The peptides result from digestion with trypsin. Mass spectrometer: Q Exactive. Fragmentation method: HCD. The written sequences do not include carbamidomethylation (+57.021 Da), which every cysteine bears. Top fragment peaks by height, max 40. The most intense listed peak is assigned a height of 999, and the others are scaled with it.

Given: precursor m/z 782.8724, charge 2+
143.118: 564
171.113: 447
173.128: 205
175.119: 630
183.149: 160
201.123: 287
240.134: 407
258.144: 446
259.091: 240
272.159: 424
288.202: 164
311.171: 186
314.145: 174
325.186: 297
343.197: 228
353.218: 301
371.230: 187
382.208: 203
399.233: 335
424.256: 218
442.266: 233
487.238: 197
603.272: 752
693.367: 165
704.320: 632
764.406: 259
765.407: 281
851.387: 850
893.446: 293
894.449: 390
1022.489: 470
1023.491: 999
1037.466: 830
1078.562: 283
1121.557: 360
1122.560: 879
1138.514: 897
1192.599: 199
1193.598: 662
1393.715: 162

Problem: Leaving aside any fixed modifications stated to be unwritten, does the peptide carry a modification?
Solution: Negative.

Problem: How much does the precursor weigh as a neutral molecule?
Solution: With 1.00728 as the proton mass, (m/z − 1.00728) × 2 = 1563.730 Da.

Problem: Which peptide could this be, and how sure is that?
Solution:
1) GAAGGLTWFTPSEDR, probability 99%

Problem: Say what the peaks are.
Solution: y1 175.12, y5 603.27, y6 704.32, y7 851.39, y8 1037.47, y9 1138.51, b5 314.15, internal GLT 272.16

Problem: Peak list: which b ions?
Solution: b5.

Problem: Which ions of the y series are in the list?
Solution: y1, y5, y6, y7, y8 and y9.